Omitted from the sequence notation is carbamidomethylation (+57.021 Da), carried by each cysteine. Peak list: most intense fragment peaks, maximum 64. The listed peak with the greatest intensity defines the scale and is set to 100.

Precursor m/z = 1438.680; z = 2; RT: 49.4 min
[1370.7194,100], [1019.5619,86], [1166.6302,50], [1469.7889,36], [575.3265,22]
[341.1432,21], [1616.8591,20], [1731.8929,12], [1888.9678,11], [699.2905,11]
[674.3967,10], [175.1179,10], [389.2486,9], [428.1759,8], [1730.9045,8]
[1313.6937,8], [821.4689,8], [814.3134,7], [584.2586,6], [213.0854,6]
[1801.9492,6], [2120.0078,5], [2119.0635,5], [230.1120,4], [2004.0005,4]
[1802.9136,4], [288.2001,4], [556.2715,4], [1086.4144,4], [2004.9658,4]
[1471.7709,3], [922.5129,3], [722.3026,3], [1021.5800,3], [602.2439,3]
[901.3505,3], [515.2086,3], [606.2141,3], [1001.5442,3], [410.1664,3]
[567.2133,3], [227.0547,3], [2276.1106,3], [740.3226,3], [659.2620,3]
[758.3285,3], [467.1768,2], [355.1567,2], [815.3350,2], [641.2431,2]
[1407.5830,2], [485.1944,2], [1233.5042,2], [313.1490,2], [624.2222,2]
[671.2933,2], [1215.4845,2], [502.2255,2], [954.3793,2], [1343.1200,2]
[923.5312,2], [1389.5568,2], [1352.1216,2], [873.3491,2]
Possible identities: {"SSPDQSGVDDSANFVGFFPTFVWTLR": "almost certain"}
Molecular formula: C132H186N32O41
Monoisotopic mass: 2875.3453 Da
Intensity explained: 80%
Bonds covered: 21 of 25
Protein match: Guanylate-binding protein 2 (Gbp2, Q9Z0E6)
Position in protein: 156-181
Neutral mass: 2875.345 Da
Residues the ladder does not order: S1-Q5
Fragment annotation:
| m/z | ion |
|---|---|
| 1370.7194 | y11 |
| 1019.5619 | y8 |
| 1166.6302 | y9 |
| 1469.7889 | y12 |
| 575.3265 | y4 |
| 341.1432 | internal PDQ |
| 1616.8591 | y13 |
| 1888.9678 | y16 |
| 674.3967 | y5 |
| 175.1179 | y1 |
| 389.2486 | y3 |
| 428.1759 | internal SPDQ |
| 1730.9045 | y14 |
| 1313.6937 | y10 |
| 821.4689 | y6 |
| 213.0854 | internal PD |
| 1801.9492 | y15 |
| 2004.0005 | y17 |
| 288.2001 | y2 |
| 922.5129 | y7 |
| 602.2439 | b6 |
| 515.2086 | b5 |
| 1001.5442 | y8-H2O |
| 740.3226 | b8-H2O |
| 659.2620 | b7 |
| 758.3285 | b8 |
| 641.2431 | b7-H2O |
| 1407.5830 | b14 |
| 485.1944 | internal PDQSG |
| 1343.1200 | y24-NH3^2 |
| 1389.5568 | b14-H2O |
| 873.3491 | b9 |

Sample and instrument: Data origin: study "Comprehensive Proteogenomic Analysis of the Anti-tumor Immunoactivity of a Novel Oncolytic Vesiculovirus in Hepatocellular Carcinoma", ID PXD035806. Taxon: Mus musculus. Recorded for this sample: extract: FFPE tissue, SDS lysis, FASP trypsin digestion. Digested with trypsin. The mass spectrometer used for acquisition was Orbitrap Exploris 480.